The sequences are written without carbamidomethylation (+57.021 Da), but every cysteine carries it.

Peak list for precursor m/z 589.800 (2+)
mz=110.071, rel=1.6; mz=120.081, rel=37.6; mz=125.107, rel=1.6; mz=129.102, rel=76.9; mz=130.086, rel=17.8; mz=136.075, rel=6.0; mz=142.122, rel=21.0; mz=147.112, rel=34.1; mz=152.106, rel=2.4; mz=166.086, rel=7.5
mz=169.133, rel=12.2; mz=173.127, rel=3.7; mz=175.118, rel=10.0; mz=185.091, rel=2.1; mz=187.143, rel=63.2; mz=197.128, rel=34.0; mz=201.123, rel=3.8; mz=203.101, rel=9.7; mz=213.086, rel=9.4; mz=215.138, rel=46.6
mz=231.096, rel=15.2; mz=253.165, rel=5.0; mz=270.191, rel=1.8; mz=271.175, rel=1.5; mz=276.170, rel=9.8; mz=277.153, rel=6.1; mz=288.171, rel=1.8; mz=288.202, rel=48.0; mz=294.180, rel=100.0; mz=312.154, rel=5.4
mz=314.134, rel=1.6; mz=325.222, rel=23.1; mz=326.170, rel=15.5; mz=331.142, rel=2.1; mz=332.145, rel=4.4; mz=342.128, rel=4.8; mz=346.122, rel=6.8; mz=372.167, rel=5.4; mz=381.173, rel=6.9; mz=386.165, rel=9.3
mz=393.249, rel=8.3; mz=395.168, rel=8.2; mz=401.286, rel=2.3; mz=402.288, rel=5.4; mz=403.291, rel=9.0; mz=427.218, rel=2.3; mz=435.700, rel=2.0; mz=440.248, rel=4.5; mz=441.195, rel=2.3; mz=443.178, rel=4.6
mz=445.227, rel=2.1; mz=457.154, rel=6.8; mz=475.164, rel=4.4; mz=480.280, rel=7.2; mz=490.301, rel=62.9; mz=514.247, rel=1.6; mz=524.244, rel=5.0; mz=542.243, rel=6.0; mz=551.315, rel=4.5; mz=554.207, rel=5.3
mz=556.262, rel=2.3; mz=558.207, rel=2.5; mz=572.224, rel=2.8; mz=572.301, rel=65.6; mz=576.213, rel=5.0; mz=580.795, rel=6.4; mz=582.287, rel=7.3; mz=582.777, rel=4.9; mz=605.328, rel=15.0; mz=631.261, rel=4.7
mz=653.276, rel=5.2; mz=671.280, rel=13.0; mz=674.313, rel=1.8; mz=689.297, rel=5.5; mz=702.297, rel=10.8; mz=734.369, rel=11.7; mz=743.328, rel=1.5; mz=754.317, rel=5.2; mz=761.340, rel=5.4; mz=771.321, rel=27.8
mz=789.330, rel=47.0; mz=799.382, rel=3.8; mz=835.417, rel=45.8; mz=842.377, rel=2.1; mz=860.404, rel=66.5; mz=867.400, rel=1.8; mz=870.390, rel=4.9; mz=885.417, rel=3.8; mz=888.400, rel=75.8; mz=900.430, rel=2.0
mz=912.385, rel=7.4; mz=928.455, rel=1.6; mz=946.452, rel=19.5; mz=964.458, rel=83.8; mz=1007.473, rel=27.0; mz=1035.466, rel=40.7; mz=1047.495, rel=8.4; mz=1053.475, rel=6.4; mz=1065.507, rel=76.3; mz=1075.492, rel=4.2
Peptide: ITETEDPVKF - 99%
PTMs: none
Calculated monoisotopic mass: 1177.5867 Da
Cleavages seen: 9 of 9
Taxon: Homo sapiens
Neutral mass: 1177.585 Da
Stretches of unproven order: none
Annotated peaks: 120.081 imm. F, 166.086 y1, 185.091 internal-DP-28, 187.143 a2, 197.128 b2-18, 203.101 internal-TE-28, 213.086 internal-DP, 215.138 b2, 231.096 internal-TE, 276.170 y2-18, 277.153 y2-17, 294.180 y2, 312.154 internal-DPV, 314.134 internal-TET-18, 325.222 internal-PVK, 326.170 b3-18, 332.145 internal-TET, 342.128 internal-EDP, 346.122 internal-TED, 393.249 y3, 427.218 b4-18, 440.248 internal-DPVK, 441.195 internal-EDPV, 443.178 internal-TEDP, 445.227 b4, 475.164 internal-ETED, 490.301 y4, 556.262 b5-18, 580.795 p-18^2+, 605.328 y5, 671.280 b6-18, 689.297 b6, 734.369 y6, 835.417 y7, 867.400 b8-18, 885.417 b8, 946.452 y8-18, 964.458 y8, 1047.495 y9-18, 1065.507 y9

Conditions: Species sampled: Homo sapiens. The peptide ions were fragmented by HCD.